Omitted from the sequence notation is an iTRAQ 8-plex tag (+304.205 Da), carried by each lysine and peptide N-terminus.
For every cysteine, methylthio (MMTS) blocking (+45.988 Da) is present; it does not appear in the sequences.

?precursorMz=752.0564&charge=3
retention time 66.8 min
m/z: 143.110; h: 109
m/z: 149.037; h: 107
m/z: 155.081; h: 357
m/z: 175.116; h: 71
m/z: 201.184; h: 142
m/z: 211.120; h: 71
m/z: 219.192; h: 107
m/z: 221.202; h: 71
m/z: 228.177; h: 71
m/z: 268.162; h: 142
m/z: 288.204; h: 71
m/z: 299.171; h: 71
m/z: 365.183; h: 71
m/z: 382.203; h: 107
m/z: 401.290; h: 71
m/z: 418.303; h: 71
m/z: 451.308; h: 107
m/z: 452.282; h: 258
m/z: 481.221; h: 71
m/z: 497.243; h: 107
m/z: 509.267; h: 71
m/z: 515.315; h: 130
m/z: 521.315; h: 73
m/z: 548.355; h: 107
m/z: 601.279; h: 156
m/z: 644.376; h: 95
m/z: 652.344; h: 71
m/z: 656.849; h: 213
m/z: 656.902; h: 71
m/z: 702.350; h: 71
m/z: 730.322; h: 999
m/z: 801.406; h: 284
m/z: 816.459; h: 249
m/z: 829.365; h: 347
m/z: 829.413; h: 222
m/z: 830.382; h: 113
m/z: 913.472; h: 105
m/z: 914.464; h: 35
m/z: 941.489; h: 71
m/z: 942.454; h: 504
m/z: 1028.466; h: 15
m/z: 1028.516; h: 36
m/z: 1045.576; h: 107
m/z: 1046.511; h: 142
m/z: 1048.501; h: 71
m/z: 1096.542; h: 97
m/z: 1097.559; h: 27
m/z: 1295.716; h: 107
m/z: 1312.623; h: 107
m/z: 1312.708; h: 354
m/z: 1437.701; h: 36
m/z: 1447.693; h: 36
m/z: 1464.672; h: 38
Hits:
- FCEVIPGLNDTAENLLR [0.99]
PTMs: only the fixed ones
Elemental formula: C91[13C]7H160N25[15N]O30S2
Calculated mass: 2253.1440 Da
Mass error: +1.5 ppm
Matched intensity: 32%
Protein: Inositol-3-phosphate synthase 1 (ISYNA1, Q9NPH2)
Location: 234-250
Protein's organism: Homo sapiens
Stretches of unproven order: V4-I5, P6-G7, L8-D10, T11-A12, E13-N14, L16-R17
Assigned peaks: y2 = 288.204; y3 = 401.290; b1 = 452.282; b2 = 601.279; y5 = 644.376; y12(2+) = 656.849; b3 = 730.322; y7 = 816.459; y8-18 = 913.472; y8-17 = 914.464; b7 = 1096.542

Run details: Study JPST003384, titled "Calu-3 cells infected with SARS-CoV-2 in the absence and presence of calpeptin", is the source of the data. The origin of the sample is Homo sapiens. Experimental condition: strain: Calu-3; material: cells. The proteins had been digested by trypsin. For these measurements the instrument was TripleTOF 5600.